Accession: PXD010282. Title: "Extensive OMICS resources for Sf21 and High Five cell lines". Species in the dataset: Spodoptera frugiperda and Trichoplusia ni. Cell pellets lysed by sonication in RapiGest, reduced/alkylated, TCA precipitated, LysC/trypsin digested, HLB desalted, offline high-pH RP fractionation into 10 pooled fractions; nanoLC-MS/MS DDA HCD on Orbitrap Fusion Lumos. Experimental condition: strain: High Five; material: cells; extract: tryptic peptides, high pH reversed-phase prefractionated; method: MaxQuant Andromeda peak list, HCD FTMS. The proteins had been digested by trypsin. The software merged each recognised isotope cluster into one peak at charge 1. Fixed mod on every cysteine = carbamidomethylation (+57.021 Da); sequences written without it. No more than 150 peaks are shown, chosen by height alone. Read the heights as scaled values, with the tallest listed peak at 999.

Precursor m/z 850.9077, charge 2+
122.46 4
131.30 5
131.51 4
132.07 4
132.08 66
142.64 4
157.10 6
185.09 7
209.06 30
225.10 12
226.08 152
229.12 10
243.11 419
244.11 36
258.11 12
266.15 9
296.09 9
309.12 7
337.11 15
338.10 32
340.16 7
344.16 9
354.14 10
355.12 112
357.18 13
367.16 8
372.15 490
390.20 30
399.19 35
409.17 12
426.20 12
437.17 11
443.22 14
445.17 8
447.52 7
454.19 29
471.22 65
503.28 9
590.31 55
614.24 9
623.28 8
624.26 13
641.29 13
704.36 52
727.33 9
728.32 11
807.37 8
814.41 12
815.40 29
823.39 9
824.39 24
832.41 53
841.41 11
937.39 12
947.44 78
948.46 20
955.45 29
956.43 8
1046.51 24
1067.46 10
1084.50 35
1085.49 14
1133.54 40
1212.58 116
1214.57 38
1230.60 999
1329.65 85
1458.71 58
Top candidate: NQEVPSVDQNSLNEK
Conf.: high
Other contenders: none in contention
PTMs: none | Precursor error: -0.3 ppm | Intensity explained: 86% | Bond coverage: 11 of 14 | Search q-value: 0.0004 | Source protein: Nuclear pore complex protein Nup153 (LOC113506133, A0A7E5WVF1) | Taxon: Trichoplusia ni
Identified fragments:
157.10,int(PS-CO)
185.09,int(PS)
225.10,b2-H2O
226.08,b2-NH3
229.12,int(EV)
243.11,b2
244.11,b2 13C
258.11,int(QE)
344.16,a3
354.14,b3-H2O
355.12,b3-NH3
357.18,int(QEV)
372.15,b3
390.20,y3
399.19,int(PSVD)
443.22,a4
445.17,int(DQNS)
454.19,b4-NH3
471.22,b4
503.28,y4
590.31,y5
641.29,int(PSVDQN)
704.36,y6
814.41,y7-H2O
815.40,y7-NH3
832.41,y7
947.44,y8
1046.51,y9
1133.54,y10
1212.58,y11-H2O
1230.60,y11
1329.65,y12
1458.71,y13